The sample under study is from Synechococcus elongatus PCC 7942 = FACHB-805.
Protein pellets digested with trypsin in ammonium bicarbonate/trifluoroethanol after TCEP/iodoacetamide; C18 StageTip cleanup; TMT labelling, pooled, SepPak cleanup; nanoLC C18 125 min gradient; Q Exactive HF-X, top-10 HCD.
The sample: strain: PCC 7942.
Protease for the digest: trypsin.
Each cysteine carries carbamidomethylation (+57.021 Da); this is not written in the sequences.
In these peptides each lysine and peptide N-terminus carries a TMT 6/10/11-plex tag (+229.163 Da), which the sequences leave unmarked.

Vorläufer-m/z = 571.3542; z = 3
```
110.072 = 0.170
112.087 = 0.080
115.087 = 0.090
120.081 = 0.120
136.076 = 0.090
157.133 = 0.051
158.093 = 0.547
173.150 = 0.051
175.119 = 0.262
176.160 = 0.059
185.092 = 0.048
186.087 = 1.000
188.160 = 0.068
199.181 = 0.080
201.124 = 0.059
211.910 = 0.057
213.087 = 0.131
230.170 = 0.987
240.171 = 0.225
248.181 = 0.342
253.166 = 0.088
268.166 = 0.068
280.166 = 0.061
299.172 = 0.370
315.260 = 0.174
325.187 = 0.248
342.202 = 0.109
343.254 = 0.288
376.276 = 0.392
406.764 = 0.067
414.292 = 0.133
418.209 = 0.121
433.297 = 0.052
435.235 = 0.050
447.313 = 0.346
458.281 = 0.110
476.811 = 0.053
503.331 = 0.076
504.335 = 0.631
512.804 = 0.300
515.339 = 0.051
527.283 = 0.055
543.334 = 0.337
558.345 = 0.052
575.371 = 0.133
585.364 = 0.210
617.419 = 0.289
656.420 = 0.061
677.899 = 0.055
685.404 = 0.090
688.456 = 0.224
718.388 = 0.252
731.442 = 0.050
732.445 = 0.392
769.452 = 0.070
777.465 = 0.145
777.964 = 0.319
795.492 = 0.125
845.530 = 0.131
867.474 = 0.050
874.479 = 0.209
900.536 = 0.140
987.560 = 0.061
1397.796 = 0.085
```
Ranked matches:
- IAELRPDLQAK | 99%
Modified residues: only the fixed ones; Formula: C71[13C]8H136N18[15N]2O21; Calculated mass: 1711.0398 Da; Intensity explained: 35%; Bonds covered: 9 of 10; Protein: histidine kinase (Synpcc7942_2282, Q31KV7); Species: Synechococcus elongatus
Annotated peaks: immonium R-NH3 = 112.087, whole tag = 230.170, a1 = 315.260, b1 = 343.254, y1 = 376.276, b5^2 = 406.764, b2 = 414.292, y2 = 447.313, b7^2 = 512.804, a3 = 515.339, b3 = 543.334, y3-NH3 = 558.345, y3 = 575.371, y8^2 = 585.364, b4 = 656.420, y10^2 = 685.404, y4 = 688.456, b5-NH3 = 795.492, y6 = 900.536